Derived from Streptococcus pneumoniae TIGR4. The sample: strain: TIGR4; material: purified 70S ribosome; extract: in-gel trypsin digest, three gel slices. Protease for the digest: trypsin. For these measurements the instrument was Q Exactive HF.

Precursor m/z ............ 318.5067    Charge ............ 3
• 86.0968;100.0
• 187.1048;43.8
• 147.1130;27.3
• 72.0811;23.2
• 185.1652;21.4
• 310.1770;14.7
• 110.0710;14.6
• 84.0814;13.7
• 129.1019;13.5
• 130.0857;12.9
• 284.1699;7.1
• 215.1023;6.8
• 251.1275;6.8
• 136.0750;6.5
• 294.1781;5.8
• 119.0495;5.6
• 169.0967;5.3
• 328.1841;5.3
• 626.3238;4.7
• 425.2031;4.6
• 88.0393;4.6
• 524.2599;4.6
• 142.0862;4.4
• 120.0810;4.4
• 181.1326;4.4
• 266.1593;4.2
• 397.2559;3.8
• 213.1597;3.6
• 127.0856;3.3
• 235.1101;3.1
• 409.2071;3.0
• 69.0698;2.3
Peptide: IDVNDLHK - very likely, 95%
Modifications: none
Elemental formula: C41H68N12O14
Precursor mass error: +0.5 ppm
Intensity explained: 67%
Backbone bonds with an ion: 4 of 7
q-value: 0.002
Neutral mass: 952.498 Da
Order taken from the database: I1-V3, N4-D5
Fragment matches:
• 86.0968;100.0 "L/I immonium"
• 187.1048;43.8 "n/a"
• 147.1130;27.3 "y1"
• 72.0811;23.2 "V immonium"
• 185.1652;21.4 "n/a"
• 310.1770;14.7 "b3-H2O"
• 110.0710;14.6 "H immonium"
• 84.0814;13.7 "K-NH3 immonium"
• 129.1019;13.5 "y1-H2O"
• 130.0857;12.9 "y1-NH3"
• 284.1699;7.1 "y2"
• 215.1023;6.8 "int(DV)"
• 251.1275;6.8 "n/a"
• 136.0750;6.5 "n/a"
• 294.1781;5.8 "n/a"
• 119.0495;5.6 "n/a"
• 169.0967;5.3 "n/a"
• 328.1841;5.3 "b3"
• 626.3238;4.7 "y5"
• 425.2031;4.6 "b4-NH3"
• 88.0393;4.6 "D immonium"
• 524.2599;4.6 "n/a"
• 142.0862;4.4 "n/a"
• 120.0810;4.4 "n/a"
• 181.1326;4.4 "n/a"
• 266.1593;4.2 "y2-H2O"
• 397.2559;3.8 "y3"
• 213.1597;3.6 "n/a"
• 127.0856;3.3 "n/a"
• 235.1101;3.1 "n/a"
• 409.2071;3.0 "n/a"
• 69.0698;2.3 "n/a"